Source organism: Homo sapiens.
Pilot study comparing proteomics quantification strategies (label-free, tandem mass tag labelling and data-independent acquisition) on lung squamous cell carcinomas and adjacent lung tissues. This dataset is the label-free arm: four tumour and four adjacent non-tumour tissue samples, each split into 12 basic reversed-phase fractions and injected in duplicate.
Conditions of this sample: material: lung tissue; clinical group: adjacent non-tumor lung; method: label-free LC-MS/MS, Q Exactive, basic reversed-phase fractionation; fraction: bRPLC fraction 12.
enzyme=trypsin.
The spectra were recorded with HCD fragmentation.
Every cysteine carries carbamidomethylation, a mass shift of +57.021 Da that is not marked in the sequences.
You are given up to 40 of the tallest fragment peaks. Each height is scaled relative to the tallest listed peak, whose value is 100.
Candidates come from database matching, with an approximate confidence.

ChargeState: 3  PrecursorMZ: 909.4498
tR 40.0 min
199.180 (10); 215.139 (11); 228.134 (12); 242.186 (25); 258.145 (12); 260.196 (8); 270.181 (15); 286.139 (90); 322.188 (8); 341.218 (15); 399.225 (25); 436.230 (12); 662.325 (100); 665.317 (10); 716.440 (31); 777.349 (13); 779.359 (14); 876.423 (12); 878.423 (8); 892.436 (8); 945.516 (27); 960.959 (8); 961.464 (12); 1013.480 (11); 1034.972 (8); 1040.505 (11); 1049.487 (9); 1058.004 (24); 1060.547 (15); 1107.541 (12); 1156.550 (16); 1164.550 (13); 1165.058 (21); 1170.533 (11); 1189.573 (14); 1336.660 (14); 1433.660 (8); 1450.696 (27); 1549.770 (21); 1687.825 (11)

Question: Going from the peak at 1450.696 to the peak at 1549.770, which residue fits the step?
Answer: Gap 99.074: valine (V), residue mass 99.068.

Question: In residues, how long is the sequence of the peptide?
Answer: 23 residues long.

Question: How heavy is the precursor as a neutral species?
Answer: The neutral mass is 2725.328 Da, from (m/z − 1.00728) × 3.

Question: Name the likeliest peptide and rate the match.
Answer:
- (+43.01)-EIINVGHSFHVNFEDNDNRSVLK (99%)

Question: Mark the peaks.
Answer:
b2: 286.139
y6: 716.440
y8: 945.516
y12: 1450.696
b3: 399.225
y2-18: 242.186
y18^2: 1058.004
y13: 1549.770
y20^2 13C: 1165.058
int(IIN): 341.218
y9: 1060.547
y10: 1189.573
y11: 1336.660
y20^2: 1164.550
a2: 258.145
y19^2: 1107.541
int(IN): 228.134
y16^2 13C: 961.464
b8-17: 876.423
b9: 1040.505
y4-17^2: 215.139
y18-17^2: 1049.487
y16^2: 960.959
y12-17: 1433.660
y2: 260.196

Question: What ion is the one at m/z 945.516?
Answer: The annotation at m/z 945.516 is y8, which stands for the last 8 residues (NDNRSVLK), charge 1+.

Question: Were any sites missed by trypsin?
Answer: 1 missed, following R19.

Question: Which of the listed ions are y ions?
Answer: y2, y6, y8, y9, y10, y11, y12, y13, y16, y18, y19 and y20.